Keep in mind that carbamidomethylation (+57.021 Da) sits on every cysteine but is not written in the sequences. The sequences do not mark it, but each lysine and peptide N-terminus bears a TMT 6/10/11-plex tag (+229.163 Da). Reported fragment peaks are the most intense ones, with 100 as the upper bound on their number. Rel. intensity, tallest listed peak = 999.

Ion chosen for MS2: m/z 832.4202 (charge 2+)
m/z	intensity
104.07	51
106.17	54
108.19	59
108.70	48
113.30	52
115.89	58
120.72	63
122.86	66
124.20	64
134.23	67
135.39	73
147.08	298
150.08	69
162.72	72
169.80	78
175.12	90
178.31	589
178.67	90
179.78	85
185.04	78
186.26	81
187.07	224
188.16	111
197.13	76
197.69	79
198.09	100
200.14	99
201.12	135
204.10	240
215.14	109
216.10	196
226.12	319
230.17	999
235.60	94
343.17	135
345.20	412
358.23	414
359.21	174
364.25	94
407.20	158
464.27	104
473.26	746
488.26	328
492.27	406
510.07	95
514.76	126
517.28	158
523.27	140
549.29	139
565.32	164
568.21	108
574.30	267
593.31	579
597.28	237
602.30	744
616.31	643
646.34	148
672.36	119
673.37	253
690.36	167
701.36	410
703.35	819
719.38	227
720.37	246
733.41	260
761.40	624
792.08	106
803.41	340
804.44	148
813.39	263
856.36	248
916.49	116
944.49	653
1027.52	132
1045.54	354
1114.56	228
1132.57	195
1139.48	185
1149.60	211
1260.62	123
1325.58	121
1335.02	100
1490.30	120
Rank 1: EEQSQITSQVTGQ
Conf.: 0.99
Modified residues: only the fixed ones | Molecular formula: C65[13C]4H115N18[15N]O28 | Monoisotopic mass: 1662.8263 Da | Precursor mass error: -0.3 ppm | Organism: Mus musculus | Measured neutral mass: 1662.826 Da | Termini: one end was not made by the enzyme | Residues whose order the peaks leave open: Q5-I6, V10-T11
Annotation:
| m/z | ion |
|---|---|
| 147.08 | y1 |
| 187.07 | y2-17 |
| 204.10 | y2 |
| 230.17 | intact tag |
| 359.21 | b1 |
| 488.26 | b2 |
| 616.31 | b3 |
| 703.35 | b4 |
| 813.39 | b5-18 |
| 916.49 | a6 |
| 944.49 | b6 |
| 1027.52 | b7-18 |
| 1045.54 | b7 |
| 1114.56 | b8-18 |
| 1132.57 | b8 |
| 1260.62 | b9 |

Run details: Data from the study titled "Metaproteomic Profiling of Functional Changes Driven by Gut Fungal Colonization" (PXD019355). The sample was taken from Mus musculus. Gnotobiotic mice were colonized with a bacterial consortium, a fungal consortium, both, or kept germ-free to study how gut fungi change the host proteome. Jejunal tissue was analysed with TMT 6-plex labelling, with several samples mixed in each run. Recorded for this sample: material: jejunal tissue. Cleaved with trypsin. The fragmentation method was HCD, and the measurements were made on Orbitrap Fusion Lumos.